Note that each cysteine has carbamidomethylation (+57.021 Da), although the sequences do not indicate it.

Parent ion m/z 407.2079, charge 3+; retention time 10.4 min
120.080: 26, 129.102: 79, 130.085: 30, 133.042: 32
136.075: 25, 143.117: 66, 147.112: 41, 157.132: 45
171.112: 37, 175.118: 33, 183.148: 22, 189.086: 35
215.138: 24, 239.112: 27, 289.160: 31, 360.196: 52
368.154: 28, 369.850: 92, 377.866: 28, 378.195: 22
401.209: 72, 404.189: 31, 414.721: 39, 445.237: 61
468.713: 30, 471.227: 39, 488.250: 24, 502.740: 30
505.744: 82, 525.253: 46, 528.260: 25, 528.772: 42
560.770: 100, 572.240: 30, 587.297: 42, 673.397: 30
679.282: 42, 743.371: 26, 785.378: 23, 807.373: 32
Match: VALEKENM[Oxidation]NR
Est. probability: 0.99
Modifications: oxidation on M8
Intensity explained: 32%
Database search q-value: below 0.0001
Protein match: Transcription factor unc-37 (unc-37, O02482)
Position in protein: 33-42
Protein's organism: Caenorhabditis elegans
Order not shown by the fragments: E6-M8
Ions assigned: 175.118 -> y1; 289.160 -> y2; 679.282 -> y5; 807.373 -> y6; 404.189 -> y6²⁺; 468.713 -> y7²⁺; 525.253 -> y8²⁺; 560.770 -> y9²⁺; 171.112 -> b2; 743.371 -> y6-CH4SO; 528.772 -> y9-CH4SO²⁺; 143.117 -> a2

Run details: Sample origin: Caenorhabditis elegans. Sample details: material: embryos; treatment: heat stress (26 °C); extract: GFP-Trap immunoprecipitation. Proteins were digested with trypsin. Instrument: Orbitrap Exploris 480 (fragmentation by HCD).